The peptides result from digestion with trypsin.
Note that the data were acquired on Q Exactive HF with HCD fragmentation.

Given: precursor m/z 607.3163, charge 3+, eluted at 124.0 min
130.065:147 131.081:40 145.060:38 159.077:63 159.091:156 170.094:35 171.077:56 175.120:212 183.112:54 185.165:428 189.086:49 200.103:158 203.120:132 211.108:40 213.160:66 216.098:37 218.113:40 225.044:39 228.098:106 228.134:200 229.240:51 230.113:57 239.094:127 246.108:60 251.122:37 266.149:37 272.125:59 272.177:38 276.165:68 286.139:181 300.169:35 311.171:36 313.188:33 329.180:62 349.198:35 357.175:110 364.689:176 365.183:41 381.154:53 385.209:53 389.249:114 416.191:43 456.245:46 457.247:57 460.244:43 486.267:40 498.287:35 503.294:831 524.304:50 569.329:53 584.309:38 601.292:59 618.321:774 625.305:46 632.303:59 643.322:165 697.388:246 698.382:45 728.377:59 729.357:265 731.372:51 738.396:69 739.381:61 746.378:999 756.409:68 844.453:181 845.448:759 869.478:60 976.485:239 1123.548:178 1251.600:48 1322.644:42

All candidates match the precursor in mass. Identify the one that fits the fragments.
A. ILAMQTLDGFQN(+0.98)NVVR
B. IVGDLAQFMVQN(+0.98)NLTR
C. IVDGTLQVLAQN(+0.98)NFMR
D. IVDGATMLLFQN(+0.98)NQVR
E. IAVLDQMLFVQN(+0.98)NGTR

Answer: B (IVGDLAQFMVQN(+0.98)NLTR). Matched b and y fragment ions: 1 for A, 17 for B, 3 for C, 4 for D and 2 for E.

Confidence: secure, 98%
Interpreted peaks:
175.120	y1
185.165	a2
200.103	internal AQ
213.160	b2
228.134	internal VQ
272.125	internal VGD
276.165	y2
286.139	internal GDL
311.171	internal NLT-H2O
313.188	internal LAQ
329.180	internal NLT
357.175	internal GDLA
364.689	y6-H2O++
365.183	y6-NH3++
385.209	b4
389.249	y3
486.267	y4-NH3
498.287	b5
503.294	y4
569.329	b6
601.292	y5-NH3
618.321	y5
697.388	b7
728.377	y6-H2O
729.357	y6-NH3
746.378	y6
844.453	b8
845.448	y7
976.485	y8
1123.548	y9
1251.600	y10
1322.644	y11